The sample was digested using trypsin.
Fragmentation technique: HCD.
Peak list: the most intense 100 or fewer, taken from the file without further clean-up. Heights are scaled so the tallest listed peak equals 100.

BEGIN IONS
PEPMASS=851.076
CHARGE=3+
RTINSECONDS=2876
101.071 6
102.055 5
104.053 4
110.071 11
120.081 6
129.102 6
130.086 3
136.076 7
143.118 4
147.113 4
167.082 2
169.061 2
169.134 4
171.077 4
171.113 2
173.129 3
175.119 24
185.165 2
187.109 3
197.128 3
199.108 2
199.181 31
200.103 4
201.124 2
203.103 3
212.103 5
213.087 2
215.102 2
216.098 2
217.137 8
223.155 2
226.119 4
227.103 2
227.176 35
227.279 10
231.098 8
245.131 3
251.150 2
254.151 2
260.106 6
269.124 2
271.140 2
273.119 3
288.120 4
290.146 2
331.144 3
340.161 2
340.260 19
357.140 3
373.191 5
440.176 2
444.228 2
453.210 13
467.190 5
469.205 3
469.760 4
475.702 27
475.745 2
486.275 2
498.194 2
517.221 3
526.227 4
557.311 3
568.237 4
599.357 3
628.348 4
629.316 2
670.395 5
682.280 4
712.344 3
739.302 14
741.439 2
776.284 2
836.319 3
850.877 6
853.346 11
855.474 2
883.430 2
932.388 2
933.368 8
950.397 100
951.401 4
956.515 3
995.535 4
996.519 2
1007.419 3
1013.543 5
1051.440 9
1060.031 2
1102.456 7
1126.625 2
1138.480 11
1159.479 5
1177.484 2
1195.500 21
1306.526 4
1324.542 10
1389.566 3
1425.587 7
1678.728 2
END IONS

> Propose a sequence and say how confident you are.
IILMQAANTGLTEGSTPNGNDYDR, probability 99%

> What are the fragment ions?
y8 at 950.397, b2 at 227.176, a2 at 199.181, y8++ at 475.702, y1 at 175.119, y11 at 1195.500, b3 at 340.260, y6 at 739.302, y3 at 453.210, y7 at 853.346, y10 at 1138.480, y12 at 1324.542, y9 at 1051.440, LM-CO internal at 217.137, TE internal at 231.098, y8-NH3 at 933.368, y13 at 1425.587, imm. Y at 136.076, imm. Q at 101.071, MQ internal at 260.106, b10 at 1013.543, y8-NH3++ at 467.190, LMQ internal at 373.191, PN internal at 212.103, b6 at 670.395, imm. E at 102.055, b10-H2O at 995.535, TEG internal at 288.120, QA internal at 200.103, GL-CO internal at 143.118, y12-H2O at 1306.526, y9++ at 526.227, y4 at 568.237, imm. M at 104.053, y5 at 682.280, y8 M+1 at 951.401, MQA internal at 331.144, TE-CO internal at 203.103, y7-NH3 at 836.319, y2-NH3 at 273.119, y9-H2O++ at 517.221, b5 at 599.357, b9 at 956.515, LM internal at 245.131, b10-NH3 at 996.519, ILMQ internal at 486.275, LMQA internal at 444.228, b7 at 741.439, y8-H2O at 932.388, b8 at 855.474, y11-H2O at 1177.484, TP internal at 199.108, NT internal at 216.098, TE-H2O internal at 213.087, PNGND internal at 498.194, GL internal at 171.113, y2 at 290.146, b11 at 1126.625, PNG internal at 269.124, y16-H2O at 1678.728, QAA internal at 271.140

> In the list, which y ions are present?
y1, y2, y3, y4, y5, y6, y7, y8, y9, y10, y11, y12 and y13.